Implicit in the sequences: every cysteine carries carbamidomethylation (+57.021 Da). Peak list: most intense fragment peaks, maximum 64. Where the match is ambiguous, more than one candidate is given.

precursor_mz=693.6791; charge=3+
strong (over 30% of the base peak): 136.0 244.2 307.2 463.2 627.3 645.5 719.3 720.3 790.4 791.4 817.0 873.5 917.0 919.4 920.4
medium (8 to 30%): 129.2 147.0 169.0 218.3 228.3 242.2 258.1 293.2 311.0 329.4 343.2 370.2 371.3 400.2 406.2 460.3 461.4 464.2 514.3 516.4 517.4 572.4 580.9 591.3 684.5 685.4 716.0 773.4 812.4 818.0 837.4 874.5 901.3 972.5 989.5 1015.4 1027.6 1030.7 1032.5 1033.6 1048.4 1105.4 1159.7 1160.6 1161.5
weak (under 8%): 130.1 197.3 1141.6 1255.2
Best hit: [+42.0106]-KTQNIYELQEAGAQGVCK, probability 65%; or K[+42.0106]TQNIYELQEAGAQGVCK, probability 15%
Measured neutral mass: 2078.015 Da
Peak identities (first sequence):
* 147.0 = y1
* 307.2 = y2
* 406.2 = y3
* 463.2 = y4
* 591.3 = y5
* 719.3 = y7
* 400.2 = b3
* 514.3 = b4
* 627.3 = b5
* 1032.5 = b8
* 837.4 = b15++
* 1015.4 = b8-NH3
* 244.2 = a2
* 460.3 = y9++ or b7++
* 580.9 = y11++ or b9++
* 645.5 = b10++ or y12++
* 790.4 = y8 or b6
* 901.3 = b7-H2O or y9-H2O
* 919.4 = y9 or b7
* 1160.6 = y11 or b9
* 136.0 = Y immonium
* 720.3 = y7 isotope
* 1033.6 = b8 isotope

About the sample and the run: Sample origin: Danio rerio. Sample conditions: material: extracellular vesicles. For digestion, trypsin was used. Peptides were fragmented with HCD and the spectra were recorded on LTQ Orbitrap. Low-resolution MS/MS; allow 0.5 m/z on fragment masses.